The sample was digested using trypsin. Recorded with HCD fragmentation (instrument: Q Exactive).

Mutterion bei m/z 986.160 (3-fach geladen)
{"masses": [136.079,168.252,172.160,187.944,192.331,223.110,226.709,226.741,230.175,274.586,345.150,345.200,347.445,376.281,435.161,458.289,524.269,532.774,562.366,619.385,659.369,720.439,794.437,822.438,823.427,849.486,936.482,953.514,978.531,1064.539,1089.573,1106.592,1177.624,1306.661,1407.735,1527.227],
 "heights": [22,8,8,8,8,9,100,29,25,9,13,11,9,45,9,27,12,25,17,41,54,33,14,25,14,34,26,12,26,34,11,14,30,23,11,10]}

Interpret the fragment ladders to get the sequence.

Precursor record: m/z 986.160 | charge 3+ | neutral mass 2955.458 Da.

The y series goes from the C-terminus, and its starting value is water plus a proton (19.018):
y1 376.281: +357.263 = K(+229.16)
y2 562.366: +186.085 = W
y3 619.385: +57.019 = G
y4 720.439: +101.054 = T
y5 849.486: +129.047 = E
y6 978.531: +129.045 = E
y7 1106.592: +128.061 = Q
From: last y ion; to: whole peptide (MH+); difference: 1849.87 = an open gap

b-ion series, N-terminus onward, starting at 1.007 (a proton):
b1 345.200: +344.193 = D with the terminal +229.16
b2 458.289: +113.089 = L/I
b4 659.369: +201.080 = perhaps N + S (order unknown)
b5 822.438: +163.069 = Y
b6 936.482: +114.044 = N
b7 1064.539: +128.057 = Q
b8 1177.624: +113.085 = L/I
b9 1306.661: +129.037 = E

Between the cleavages of b 1306.661 and y 1106.592, by the precursor mass: 544.22 = an open gap

Reading, N- to C-terminus: [TMT6plex]-DL<201.080>YNQLE<544.22>QEETGWK[TMT6plex] (unresolved stretches are given as masses). Leu and Ile weigh the same, so both are written L.

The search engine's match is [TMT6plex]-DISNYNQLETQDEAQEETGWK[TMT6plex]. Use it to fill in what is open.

The gap of 201.080 is SN, calculated 201.075.
The gap of 544.22 is TQDEA, calculated 544.213.
Calculated mass 2955.414 Da; observed 2955.458 Da.

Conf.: 99%
Identified fragments: 136.079 (immonium Y) | 230.175 (tag ion) | 345.150 (TQD internal) | 345.200 (b1+) | 376.281 (y1+) | 458.289 (b2+) | 562.366 (y2+) | 619.385 (y3+) | 659.369 (b4+) | 720.439 (y4+) | 794.437 (a5+) | 822.438 (b5+) | 849.486 (y5+) | 936.482 (b6+) | 978.531 (y6+) | 1064.539 (b7+) | 1089.573 (y7-NH3+) | 1106.592 (y7+) | 1177.624 (b8+) | 1306.661 (b9+) | 1407.735 (b10+)